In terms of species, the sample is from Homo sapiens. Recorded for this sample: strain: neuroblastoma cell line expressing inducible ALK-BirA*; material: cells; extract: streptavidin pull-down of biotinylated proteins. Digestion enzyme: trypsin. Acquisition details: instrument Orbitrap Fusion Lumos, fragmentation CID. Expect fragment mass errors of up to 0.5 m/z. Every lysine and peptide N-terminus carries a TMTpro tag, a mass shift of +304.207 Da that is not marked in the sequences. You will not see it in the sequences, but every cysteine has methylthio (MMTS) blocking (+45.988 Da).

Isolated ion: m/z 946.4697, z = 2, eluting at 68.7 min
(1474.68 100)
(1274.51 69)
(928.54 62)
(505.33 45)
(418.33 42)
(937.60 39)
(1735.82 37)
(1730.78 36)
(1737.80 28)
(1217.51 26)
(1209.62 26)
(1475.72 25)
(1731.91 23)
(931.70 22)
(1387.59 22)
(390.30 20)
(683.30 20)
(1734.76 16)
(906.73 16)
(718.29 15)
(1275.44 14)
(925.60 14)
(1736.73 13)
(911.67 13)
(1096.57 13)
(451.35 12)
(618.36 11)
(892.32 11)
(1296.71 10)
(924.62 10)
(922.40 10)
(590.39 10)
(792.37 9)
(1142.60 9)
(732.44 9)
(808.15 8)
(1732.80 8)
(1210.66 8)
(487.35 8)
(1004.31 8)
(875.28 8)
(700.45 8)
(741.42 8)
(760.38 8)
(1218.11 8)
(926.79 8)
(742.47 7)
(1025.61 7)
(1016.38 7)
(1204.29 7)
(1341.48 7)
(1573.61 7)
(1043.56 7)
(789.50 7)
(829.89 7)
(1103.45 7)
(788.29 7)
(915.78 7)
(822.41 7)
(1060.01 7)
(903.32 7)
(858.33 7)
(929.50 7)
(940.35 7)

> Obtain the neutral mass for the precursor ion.
Subtract 1.00728 from the m/z and multiply the result by 2: 1890.925 Da.

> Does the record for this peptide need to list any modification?
None to report.

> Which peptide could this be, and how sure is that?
{"ISIGGGSCAISGGYGSR": 0.99}

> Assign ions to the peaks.
y7 (683.30); y10 (1016.38); y11 (1103.45); y13 (1217.51); y14 (1274.51); y15 (1387.59); y16 (1474.68); b1 (418.33); b2 (505.33); b3 (618.36); b5 (732.44); b6 (789.50); b8 (1025.61); b9 (1096.57); b10 (1209.62); b11 (1296.71); b2-H2O (487.35); a1 (390.30); a3 (590.39); precursor-H2O++ (937.60); b10 isotope (1210.66); y14 isotope (1275.44); y16 isotope (1475.72)

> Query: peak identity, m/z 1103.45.
The annotation at m/z 1103.45 is y11, which stands for the last 11 residues (SCAISGGYGSR), charge 1+.